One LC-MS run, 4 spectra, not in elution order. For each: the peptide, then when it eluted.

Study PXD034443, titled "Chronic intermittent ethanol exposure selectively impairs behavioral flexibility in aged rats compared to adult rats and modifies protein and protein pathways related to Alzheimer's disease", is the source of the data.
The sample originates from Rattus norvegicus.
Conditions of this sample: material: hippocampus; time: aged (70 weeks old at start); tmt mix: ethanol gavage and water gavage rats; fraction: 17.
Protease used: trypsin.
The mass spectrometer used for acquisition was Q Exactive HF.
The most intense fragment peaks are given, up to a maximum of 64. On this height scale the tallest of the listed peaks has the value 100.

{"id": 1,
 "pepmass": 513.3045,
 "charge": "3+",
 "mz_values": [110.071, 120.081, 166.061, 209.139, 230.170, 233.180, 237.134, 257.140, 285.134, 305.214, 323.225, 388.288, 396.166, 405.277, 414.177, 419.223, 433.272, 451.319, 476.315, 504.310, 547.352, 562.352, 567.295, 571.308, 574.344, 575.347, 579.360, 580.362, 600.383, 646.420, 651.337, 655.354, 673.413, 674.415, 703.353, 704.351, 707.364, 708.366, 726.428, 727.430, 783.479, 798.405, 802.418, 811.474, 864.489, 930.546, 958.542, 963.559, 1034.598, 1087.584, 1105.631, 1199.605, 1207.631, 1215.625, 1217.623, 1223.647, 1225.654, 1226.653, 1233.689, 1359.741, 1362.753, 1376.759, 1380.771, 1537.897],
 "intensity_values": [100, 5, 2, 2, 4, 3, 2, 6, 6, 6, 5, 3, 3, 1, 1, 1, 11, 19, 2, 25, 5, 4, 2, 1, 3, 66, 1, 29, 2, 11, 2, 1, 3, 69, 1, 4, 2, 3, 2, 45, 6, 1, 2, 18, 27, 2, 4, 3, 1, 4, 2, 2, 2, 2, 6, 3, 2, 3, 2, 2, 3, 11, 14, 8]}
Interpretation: [TMTpro]-QAAVHFEK[TMTpro]
Confidence: 99%
Alternative assignments: -
What each peak is:
110.071 → immonium H
120.081 → immonium F
209.139 → internal-VH-CO
237.134 → internal-VH
257.140 → internal-HF-CO
285.134 → internal-HF
305.214 → intact tag
396.166 → internal-HFE-H2O
405.277 → a1
414.177 → internal-HFE
433.272 → b1
451.319 → y1
476.315 → a2
504.310 → b2
547.352 → a3
562.352 → y2-H2O
575.347 → b3
580.362 → y2
646.420 → a4
674.415 → b4
727.430 → y3
783.479 → a5
811.474 → b5
864.489 → y4
930.546 → a6
958.542 → b6
963.559 → y5
1034.598 → y6
1087.584 → b7
1105.631 → y7
1537.897 → parent
tR = 38.6 min

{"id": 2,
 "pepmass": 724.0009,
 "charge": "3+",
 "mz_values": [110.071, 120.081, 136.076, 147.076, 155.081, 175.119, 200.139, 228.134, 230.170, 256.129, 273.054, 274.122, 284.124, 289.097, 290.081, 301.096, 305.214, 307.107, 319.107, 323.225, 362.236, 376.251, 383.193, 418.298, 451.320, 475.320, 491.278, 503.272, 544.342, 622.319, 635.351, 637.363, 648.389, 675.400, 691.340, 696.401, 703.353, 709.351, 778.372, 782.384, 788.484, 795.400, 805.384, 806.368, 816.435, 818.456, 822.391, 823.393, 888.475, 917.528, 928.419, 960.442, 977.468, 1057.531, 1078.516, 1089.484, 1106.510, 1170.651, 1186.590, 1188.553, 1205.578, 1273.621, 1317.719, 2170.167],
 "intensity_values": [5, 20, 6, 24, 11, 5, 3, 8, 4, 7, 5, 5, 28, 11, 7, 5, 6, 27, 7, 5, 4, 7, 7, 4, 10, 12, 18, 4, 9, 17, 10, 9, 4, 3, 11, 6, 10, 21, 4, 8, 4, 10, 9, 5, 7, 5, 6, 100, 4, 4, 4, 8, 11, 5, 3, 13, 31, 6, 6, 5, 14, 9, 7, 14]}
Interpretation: [TMTpro]-GEMSNPGEVC[Carbamidomethyl]SALNLC[Carbamidomethyl]Q
Confidence: 99%
Alternative assignments: -
What each peak is:
147.076 → y1
155.081 → internal-PG
200.139 → internal-LN-CO
228.134 → internal-LN
274.122 → internal-LC[Carbamidomethyl]
284.124 → internal-PGE
289.097 → y2-H2O
290.081 → y2-NH3
301.096 → internal-C[Carbamidomethyl]SA-H2O
305.214 → intact tag
307.107 → y2
319.107 → internal-C[Carbamidomethyl]SA
362.236 → b1
383.193 → internal-PGEV
491.278 → b2
622.319 → b3
691.340 → b4-H2O
709.351 → b4
795.400 → a5
805.384 → y7
806.368 → b5-NH3
823.393 → b5
960.442 → b7-NH3
977.468 → b7
1078.516 → a8
1089.484 → b8-NH3
1106.510 → b8
1188.553 → b9-NH3
1205.578 → b9
tR = 79.0 min

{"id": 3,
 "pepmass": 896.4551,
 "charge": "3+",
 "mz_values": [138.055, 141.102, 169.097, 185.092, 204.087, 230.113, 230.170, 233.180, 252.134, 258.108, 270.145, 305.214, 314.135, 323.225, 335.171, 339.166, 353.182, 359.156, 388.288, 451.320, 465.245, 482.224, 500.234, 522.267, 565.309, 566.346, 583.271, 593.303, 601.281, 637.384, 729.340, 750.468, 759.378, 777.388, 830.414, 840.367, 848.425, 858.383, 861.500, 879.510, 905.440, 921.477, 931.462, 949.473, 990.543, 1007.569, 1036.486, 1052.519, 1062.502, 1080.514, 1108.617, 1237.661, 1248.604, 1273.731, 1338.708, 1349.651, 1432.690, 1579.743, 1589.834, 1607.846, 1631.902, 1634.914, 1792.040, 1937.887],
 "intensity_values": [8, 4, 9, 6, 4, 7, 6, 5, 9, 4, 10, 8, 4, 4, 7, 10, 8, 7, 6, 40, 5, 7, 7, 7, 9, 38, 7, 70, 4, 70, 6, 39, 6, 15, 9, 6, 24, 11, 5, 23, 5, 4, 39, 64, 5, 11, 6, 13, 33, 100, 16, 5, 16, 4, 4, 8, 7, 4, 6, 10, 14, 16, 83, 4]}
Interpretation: [TMTpro]-C[Carbamidomethyl]GAPSATMPATTETQEIADK[TMTpro]
Confidence: 99%
Alternative assignments: -
What each peak is:
141.102 → internal-AP-CO
169.097 → internal-AP
185.092 → internal-PS
230.113 → internal-TQ
252.134 → internal-PAT-H2O
258.108 → internal-QE
270.145 → internal-PAT
305.214 → intact tag
359.156 → internal-ETQ
451.320 → y1
465.245 → b1
500.234 → internal-PATTE
522.267 → b2
565.309 → a3
566.346 → y2
593.303 → b3
601.281 → internal-PATTET
637.384 → y3
750.468 → y4
759.378 → b5-H2O
777.388 → b5
830.414 → b6-H2O
848.425 → b6
861.500 → y5-H2O
879.510 → y5
921.477 → a7
931.462 → b7-H2O
949.473 → b7
990.543 → y6-NH3
1007.569 → y6
1052.519 → a8
1062.502 → b8-H2O
1080.514 → b8
1108.617 → y7
1237.661 → y8
1248.604 → b10
1338.708 → y9
1349.651 → b11
1432.690 → b12-H2O
1579.743 → b13
1589.834 → y12-H2O
1607.846 → y12
1937.887 → b16
tR = 59.2 min

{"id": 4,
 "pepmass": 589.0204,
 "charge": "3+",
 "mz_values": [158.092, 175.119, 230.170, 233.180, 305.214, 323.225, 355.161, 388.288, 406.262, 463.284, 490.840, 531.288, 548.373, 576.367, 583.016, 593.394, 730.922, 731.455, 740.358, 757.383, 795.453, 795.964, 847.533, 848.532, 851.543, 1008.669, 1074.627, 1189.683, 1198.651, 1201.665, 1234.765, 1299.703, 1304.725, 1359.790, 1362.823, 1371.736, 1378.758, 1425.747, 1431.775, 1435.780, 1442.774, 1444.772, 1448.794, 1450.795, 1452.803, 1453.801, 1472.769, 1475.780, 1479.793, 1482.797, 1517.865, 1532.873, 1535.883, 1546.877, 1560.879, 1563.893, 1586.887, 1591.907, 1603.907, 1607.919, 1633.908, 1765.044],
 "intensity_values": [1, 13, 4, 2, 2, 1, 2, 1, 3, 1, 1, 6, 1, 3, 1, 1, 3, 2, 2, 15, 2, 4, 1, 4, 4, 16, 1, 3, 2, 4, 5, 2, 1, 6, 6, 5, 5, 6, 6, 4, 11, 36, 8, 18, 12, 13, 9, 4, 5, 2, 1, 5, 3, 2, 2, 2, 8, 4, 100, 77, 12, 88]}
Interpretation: [TMTpro]-TGLK[TMTpro]PEQVER
Confidence: 99%
Alternative assignments: -
What each peak is:
158.092 → y1-NH3
175.119 → y1
305.214 → intact tag
406.262 → b1
463.284 → b2
531.288 → y4
548.373 → a3
576.367 → b3
583.016 → parent-H2O 3+
731.455 → b8 2+
740.358 → y6-NH3
757.383 → y6
795.964 → b9 2+
1008.669 → b4
1189.683 → y7
1234.765 → b6
1359.790 → y9
1362.823 → b7
1765.044 → parent
tR = 35.0 min